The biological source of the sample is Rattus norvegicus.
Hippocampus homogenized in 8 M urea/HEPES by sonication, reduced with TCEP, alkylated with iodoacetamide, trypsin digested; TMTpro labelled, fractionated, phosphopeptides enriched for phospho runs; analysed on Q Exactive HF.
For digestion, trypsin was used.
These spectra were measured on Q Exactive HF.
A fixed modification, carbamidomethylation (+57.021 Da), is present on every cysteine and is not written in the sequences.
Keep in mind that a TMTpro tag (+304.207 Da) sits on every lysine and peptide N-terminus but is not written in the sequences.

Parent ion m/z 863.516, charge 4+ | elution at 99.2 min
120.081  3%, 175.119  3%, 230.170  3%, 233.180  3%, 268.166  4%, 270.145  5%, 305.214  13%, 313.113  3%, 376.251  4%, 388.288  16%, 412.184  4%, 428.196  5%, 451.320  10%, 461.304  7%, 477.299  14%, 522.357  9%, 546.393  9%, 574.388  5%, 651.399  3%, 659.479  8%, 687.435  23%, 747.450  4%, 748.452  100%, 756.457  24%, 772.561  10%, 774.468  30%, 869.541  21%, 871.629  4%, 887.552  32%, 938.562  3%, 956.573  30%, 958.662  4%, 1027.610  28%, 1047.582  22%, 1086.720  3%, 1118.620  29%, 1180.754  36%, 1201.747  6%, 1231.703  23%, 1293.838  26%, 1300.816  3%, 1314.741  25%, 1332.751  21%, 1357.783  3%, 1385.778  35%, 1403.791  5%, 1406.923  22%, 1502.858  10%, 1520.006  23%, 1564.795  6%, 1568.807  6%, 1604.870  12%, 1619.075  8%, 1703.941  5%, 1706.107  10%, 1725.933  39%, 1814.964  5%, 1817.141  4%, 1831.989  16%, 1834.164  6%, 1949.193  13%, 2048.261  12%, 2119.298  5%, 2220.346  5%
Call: ATPLSLCALTAVDQSVLLLKPEAK
Certainty: secure, 99%
Lower-ranked matches: n/a
Modifications: only the fixed ones | Calculated monoisotopic mass: 3450.0353 Da | Intensity explained: 74% | Bond coverage: 22 of 23 | Measured neutral mass: 3450.035 Da | Order taken from the database: P3-L4
Peaks accounted for: 305.21: cleaved tag | 376.25: b1 | 451.32: y1 | 477.30: b2 | 522.36: y2 | 546.39: internal LK | 651.40: y3 | 659.48: internal LLK | 687.44: b4 | 748.45: y4 | 756.46: b5-H2O | 772.56: internal LLLK | 774.47: b5 | 869.54: b6-H2O | 887.55: b6 | 1047.58: b7 | 1118.62: b8 | 1180.75: y5 | 1231.70: b9 | 1293.84: y6 | 1314.74: b10-H2O | 1332.75: b10 | 1385.78: b11-H2O | 1403.79: b11 | 1406.92: y7 | 1502.86: b12 | 1520.01: y8 | 1619.08: y9 | 1706.11: y10 | 1814.96: b15-H2O | 1817.14: y11-NH3 | 1834.16: y11 | 1949.19: y12 | 2048.26: y13 | 2119.30: y14 | 2220.35: y15